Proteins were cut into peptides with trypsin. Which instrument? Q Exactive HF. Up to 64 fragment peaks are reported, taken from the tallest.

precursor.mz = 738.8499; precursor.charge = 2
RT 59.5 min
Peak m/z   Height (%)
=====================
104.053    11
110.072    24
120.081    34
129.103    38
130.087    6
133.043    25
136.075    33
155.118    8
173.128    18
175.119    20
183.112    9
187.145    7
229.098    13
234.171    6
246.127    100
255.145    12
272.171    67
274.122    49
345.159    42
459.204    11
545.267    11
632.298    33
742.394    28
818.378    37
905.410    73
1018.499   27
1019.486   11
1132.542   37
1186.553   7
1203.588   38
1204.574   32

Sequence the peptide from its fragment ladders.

The precursor at m/z 738.8499 with charge 2+ has a neutral mass of 1475.685 Da.

y-ion series, C-terminus onward, starting at 19.018 (water plus a proton):
y1 175.119: +156.101 = R
y2 272.171: +97.052 = P
y(n) 545.267: +273.096 = a gap consistent with C(+57.02) + L/I, or S + W
y(n) 632.298: +87.031 = S
y(n) 818.378: +186.080 = W
y(n) 905.410: +87.032 = S
y(n) 1018.499: +113.089 = L/I
y(n) 1132.542: +114.043 = N
y(n) 1203.588: +71.046 = A
From the last y ion to the whole peptide (MH+): 273.10 = a gap consistent with C(+57.02) + L/I, or S + W

b ladder as read from the N-terminus, with a proton (1.007) as the base:
b2 274.122: +273.115 = a gap consistent with C(+57.02) + L/I, or S + W
b3 345.159: +71.037 = A
b4 459.204: +114.045 = N

Partial sequence: <273.115>ANLSWS<273.096>PR. I and L are not distinguished.

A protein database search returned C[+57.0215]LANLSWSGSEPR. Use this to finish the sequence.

273.115 = C[+57.0215]L (calculated 273.115)
273.096 = GSE (calculated 273.096)
The peptide's calculated mass is 1475.683 Da.

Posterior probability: 99%
Assignments: 246.127 -> a2+; 905.410 -> y8+; 272.171 -> y2+; 274.122 -> b2+; 345.159 -> b3+; 1203.588 -> y11+; 1132.542 -> y10+; 818.378 -> y7+; 632.298 -> y6+; 1018.499 -> y9+; 133.043 -> a1+; 175.119 -> y1+; 255.145 -> y2-NH3+; 459.204 -> b4+; 545.267 -> y5+; 1186.553 -> y11-NH3+